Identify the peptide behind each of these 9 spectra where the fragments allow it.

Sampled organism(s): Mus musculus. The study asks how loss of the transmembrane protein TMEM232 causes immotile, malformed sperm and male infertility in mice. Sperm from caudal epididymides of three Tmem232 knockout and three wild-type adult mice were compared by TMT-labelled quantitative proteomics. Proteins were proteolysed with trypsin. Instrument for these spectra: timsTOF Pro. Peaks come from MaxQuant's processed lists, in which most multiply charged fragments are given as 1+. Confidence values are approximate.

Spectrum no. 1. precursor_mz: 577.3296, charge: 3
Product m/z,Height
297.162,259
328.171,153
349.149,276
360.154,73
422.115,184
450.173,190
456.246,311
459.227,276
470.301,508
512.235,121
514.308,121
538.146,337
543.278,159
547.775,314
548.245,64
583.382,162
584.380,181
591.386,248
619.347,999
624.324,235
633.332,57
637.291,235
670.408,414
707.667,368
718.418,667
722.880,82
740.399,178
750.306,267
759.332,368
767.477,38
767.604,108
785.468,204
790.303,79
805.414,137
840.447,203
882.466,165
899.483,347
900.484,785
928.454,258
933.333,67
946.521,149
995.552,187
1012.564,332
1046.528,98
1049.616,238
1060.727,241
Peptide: KLDILSNDLVIN(deam)MLK
Match probability: 95%
PTMs: deamidation on N12; Precursor mass error: -1.5 ppm; Bond coverage: 7 of 14
Assigned peaks:
| m/z | ion |
|---|---|
| 619.347 | y5 |
| 718.418 | y6 |
| 946.521 | y8 |
| 470.301 | b4 |
| 583.382 | b5 |
| 670.408 | b6 |
| 899.483 | b8 |
| 1012.564 | b9 |
| 882.466 | b8-17 |
| 995.552 | b9-17 |
| 459.227 | int. VIN(deam)M |

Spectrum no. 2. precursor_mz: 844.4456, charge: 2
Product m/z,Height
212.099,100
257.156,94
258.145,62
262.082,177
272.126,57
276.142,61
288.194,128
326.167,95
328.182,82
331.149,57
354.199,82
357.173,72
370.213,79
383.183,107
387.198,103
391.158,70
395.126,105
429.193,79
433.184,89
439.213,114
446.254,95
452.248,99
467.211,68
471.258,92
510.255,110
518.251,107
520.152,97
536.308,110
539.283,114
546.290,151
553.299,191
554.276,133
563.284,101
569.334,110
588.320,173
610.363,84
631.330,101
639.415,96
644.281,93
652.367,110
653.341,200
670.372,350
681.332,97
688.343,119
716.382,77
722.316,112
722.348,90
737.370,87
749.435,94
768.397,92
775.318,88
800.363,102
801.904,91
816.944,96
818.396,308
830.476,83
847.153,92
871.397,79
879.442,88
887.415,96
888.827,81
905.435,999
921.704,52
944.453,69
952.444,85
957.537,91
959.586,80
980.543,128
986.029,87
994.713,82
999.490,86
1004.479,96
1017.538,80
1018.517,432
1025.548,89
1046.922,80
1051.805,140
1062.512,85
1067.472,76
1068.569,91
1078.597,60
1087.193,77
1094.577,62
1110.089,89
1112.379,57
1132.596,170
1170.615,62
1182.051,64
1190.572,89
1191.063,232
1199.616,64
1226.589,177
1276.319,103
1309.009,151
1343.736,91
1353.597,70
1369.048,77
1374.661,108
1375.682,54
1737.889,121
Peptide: TLVDQILSQTAN(deam)DLR
Match probability: 70%
Close rivals: none of these, probability 30%
Assigned peaks:
| m/z | ion |
|---|---|
| 518.251 | y4 |
| 818.396 | y7 |
| 905.435 | y8 |
| 1018.517 | y9 |
| 1374.661 | y12 |
| 737.370 | y13(2+) |
| 670.372 | b6 |
| 1170.615 | b11 |
| 887.415 | y8-18 |
| 539.283 | b5-18 |
| 652.367 | b6-18 |
| 653.341 | b6-17 |
| 980.543 | b9-18 |
| 328.182 | int. LVD |
| 357.173 | int. DQI |

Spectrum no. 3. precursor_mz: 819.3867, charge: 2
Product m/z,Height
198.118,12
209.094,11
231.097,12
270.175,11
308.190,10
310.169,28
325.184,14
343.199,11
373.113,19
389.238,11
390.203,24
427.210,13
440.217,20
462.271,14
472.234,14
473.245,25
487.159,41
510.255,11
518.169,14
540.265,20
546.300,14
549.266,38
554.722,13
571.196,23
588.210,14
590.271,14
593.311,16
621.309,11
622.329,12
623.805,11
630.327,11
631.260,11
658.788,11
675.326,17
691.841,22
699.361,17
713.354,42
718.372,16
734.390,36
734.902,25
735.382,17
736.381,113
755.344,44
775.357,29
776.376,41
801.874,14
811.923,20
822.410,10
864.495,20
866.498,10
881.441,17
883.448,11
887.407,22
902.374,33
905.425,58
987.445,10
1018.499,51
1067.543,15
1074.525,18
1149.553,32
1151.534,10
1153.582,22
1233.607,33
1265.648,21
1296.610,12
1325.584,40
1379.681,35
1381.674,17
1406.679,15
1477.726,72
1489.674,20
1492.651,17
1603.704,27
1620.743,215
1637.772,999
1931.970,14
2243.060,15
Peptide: C(cam)PDNTWKPVTEYK
Match probability: 85%
Close rivals: none of these, probability 15%
PTMs: carbamidomethylation on C1; Precursor mass error: +2.0 ppm; Bond coverage: 7 of 12
Assigned peaks:
| m/z | ion |
|---|---|
| 540.265 | y4 |
| 736.381 | y6 |
| 864.495 | y7 |
| 1265.648 | y10 |
| 1477.726 | y12 |
| 373.113 | b3 |
| 487.159 | b4 |
| 588.210 | b5 |
| 902.374 | b7 |
| 718.372 | y6-18 |

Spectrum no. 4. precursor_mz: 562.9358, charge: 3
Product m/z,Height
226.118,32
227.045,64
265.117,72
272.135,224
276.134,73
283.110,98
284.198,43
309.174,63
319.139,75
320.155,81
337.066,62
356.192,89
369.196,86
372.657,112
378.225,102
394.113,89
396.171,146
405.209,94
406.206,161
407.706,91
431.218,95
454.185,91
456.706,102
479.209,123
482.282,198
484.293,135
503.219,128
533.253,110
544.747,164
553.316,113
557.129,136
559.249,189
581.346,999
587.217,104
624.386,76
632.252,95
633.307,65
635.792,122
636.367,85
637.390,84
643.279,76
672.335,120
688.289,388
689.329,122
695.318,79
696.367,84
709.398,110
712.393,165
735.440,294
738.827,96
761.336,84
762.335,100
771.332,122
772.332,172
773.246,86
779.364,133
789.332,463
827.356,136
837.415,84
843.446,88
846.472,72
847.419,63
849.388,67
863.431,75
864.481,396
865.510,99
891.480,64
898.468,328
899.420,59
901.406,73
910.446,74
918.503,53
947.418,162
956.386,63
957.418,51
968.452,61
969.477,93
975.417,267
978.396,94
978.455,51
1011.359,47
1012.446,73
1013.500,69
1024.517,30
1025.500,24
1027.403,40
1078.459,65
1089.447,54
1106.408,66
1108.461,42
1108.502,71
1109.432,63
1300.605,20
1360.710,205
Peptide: RN(deam)SAEETWMVIHGR
Match probability: 98%
PTMs: deamidation on N2; Precursor mass error: -5.2 ppm; Bond coverage: 8 of 13
Assigned peaks:
| m/z | ion |
|---|---|
| 369.196 | y3 |
| 482.282 | y4 |
| 581.346 | y5 |
| 712.393 | y6 |
| 898.468 | y7 |
| 272.135 | b2 |
| 559.249 | b5 |
| 688.289 | b6 |
| 789.332 | b7 |
| 975.417 | b8 |
| 771.332 | b7-18 |
| 957.418 | b8-18 |
| 479.209 | b8-18(2+) |
| 1089.447 | b9-17 |
| 1300.605 | b11-18 |
| 761.336 | a7 |
| 947.418 | a8 |

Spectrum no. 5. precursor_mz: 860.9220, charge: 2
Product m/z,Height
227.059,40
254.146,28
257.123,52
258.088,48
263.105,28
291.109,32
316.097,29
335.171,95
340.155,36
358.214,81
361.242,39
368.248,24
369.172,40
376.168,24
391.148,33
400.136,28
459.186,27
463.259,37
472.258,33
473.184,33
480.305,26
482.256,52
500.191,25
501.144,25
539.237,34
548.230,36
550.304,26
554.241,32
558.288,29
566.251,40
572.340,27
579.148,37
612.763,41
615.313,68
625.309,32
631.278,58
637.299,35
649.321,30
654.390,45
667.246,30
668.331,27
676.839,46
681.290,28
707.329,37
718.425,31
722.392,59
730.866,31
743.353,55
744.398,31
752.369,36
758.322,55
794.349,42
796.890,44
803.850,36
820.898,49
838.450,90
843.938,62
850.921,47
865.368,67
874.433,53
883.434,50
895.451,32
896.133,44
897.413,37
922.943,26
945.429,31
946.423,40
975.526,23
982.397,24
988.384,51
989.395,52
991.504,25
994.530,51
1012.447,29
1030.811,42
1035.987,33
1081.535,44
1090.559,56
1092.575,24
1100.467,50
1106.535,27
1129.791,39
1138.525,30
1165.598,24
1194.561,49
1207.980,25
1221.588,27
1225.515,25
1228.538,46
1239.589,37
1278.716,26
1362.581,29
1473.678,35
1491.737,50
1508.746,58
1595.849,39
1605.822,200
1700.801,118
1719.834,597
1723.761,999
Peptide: none found

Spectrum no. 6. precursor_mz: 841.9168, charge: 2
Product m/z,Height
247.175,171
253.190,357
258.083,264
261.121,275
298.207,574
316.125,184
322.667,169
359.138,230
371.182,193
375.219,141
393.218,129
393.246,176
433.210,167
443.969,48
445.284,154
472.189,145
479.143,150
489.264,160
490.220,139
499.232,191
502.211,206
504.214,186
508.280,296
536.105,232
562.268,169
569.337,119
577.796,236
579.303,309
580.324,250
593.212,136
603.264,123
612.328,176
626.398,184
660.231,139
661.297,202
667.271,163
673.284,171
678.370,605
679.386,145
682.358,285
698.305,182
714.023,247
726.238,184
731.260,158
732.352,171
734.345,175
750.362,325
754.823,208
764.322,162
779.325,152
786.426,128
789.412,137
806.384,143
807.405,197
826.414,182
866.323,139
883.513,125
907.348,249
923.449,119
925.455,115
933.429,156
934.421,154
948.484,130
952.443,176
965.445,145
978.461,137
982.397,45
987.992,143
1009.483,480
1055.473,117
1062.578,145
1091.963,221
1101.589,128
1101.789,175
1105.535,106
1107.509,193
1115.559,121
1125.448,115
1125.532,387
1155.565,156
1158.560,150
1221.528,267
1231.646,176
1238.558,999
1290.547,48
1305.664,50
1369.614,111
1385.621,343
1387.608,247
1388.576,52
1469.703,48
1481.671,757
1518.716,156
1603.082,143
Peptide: ALLFNN(deam)SDEVADFVK
Match probability: 60%
Close rivals: ALLFN(deam)NSDEVADFVK, probability 35%
Positional isomers that this scan does not fully resolve.
Assigned peaks, assuming the first:
| m/z | ion |
|---|---|
| 393.246 | y3 |
| 508.280 | y4 |
| 579.303 | y5 |
| 678.370 | y6 |
| 807.405 | y7 |
| 1009.483 | y9 |
| 1238.558 | y11 |
| 1385.621 | y12 |
| 806.384 | y14(2+) |
| 298.207 | b3 |
| 445.284 | b4 |
| 789.412 | y7-18 |
| 1221.528 | y11-17 |
| 1481.671 | y13-17 |
| 1518.716 | b14-18 |

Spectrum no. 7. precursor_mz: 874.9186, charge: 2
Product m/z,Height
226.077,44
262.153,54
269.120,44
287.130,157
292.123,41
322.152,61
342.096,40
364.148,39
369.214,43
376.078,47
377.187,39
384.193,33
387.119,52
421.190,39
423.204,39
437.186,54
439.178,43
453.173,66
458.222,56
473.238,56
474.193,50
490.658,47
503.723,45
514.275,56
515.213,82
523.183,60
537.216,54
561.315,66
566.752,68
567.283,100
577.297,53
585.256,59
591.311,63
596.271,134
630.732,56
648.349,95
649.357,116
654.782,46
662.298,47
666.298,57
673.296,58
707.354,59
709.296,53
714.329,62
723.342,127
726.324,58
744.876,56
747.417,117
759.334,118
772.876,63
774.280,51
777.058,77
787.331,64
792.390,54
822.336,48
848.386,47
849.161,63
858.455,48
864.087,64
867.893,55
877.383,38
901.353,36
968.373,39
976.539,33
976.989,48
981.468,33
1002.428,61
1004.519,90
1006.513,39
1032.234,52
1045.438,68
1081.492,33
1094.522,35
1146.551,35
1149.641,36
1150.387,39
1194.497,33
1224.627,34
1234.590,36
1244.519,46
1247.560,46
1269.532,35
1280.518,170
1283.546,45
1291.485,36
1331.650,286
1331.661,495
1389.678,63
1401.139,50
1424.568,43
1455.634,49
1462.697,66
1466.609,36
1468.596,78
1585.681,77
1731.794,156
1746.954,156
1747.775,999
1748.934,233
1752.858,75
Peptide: TGQMPTEEQVSWLSR
Match probability: 99%
PTMs: none; Precursor mass error: +1.6 ppm; Bond coverage: 8 of 14
Assigned peaks:
| m/z | ion |
|---|---|
| 262.153 | y2 |
| 561.315 | y4 |
| 648.349 | y5 |
| 747.417 | y6 |
| 1004.519 | y8 |
| 567.283 | y9(2+) |
| 1331.661 | y11 |
| 1462.697 | y12 |
| 1002.428 | b9 |
| 858.455 | y7-17 |
| 723.342 | y12-17(2+) |

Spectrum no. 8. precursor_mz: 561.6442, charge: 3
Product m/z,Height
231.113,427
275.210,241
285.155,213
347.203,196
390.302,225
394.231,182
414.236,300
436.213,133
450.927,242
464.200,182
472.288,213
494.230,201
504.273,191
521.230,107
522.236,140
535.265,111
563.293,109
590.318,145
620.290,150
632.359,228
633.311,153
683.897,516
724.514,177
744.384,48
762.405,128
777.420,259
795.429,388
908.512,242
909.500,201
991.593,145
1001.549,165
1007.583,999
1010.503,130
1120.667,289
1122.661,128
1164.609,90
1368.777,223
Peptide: MGGAFVLVLYDEIKK
Match probability: 99%
PTMs: none; Precursor mass error: -0.3 ppm; Bond coverage: 8 of 14
Assigned peaks:
| m/z | ion |
|---|---|
| 275.210 | y2 |
| 632.359 | y5 |
| 795.429 | y6 |
| 908.512 | y7 |
| 1007.583 | y8 |
| 1120.667 | y9 |
| 683.897 | y11(2+) |
| 464.200 | b5 |
| 777.420 | y6-18 |
| 521.230 | int. LYDE |

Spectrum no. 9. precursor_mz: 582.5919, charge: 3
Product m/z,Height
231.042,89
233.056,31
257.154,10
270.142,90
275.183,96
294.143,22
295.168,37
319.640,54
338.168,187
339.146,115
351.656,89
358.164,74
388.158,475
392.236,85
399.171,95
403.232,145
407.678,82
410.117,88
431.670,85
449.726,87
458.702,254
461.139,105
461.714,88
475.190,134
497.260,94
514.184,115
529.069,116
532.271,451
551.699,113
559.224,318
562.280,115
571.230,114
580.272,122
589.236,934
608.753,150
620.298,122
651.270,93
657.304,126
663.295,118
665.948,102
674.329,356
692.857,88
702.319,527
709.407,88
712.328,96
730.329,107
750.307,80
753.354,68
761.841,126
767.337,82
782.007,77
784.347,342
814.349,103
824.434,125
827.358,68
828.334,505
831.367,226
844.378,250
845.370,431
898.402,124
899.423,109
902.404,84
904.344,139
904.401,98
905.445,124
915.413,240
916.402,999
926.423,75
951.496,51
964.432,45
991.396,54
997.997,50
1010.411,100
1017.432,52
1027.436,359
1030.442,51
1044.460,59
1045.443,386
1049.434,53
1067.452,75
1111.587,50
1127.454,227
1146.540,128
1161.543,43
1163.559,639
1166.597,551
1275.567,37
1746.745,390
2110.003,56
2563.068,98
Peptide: SHYSNIEANE(-h2o)SEEVR
Match probability: 60%
Close rivals: SHYSNIEANES(-h2o)EEVR, probability 30%
Positional isomers that this scan does not fully resolve.
Assigned peaks, assuming the first:
| m/z | ion |
|---|---|
| 403.232 | y3 |
| 532.271 | y4 |
| 730.329 | y6 |
| 844.378 | y7 |
| 915.413 | y8 |
| 1044.460 | y9 |
| 388.158 | b3 |
| 475.190 | b4 |
| 589.236 | b5 |
| 702.319 | b6 |
| 831.367 | b7 |
| 902.404 | b8 |
| 1127.454 | b10 |
| 712.328 | y6-18 |
| 827.358 | y7-17 |
| 898.402 | y8-17 |
| 1027.436 | y9-17 |
| 571.230 | b5-18 |
| 814.349 | b7-17 |
| 407.678 | b7-17(2+) |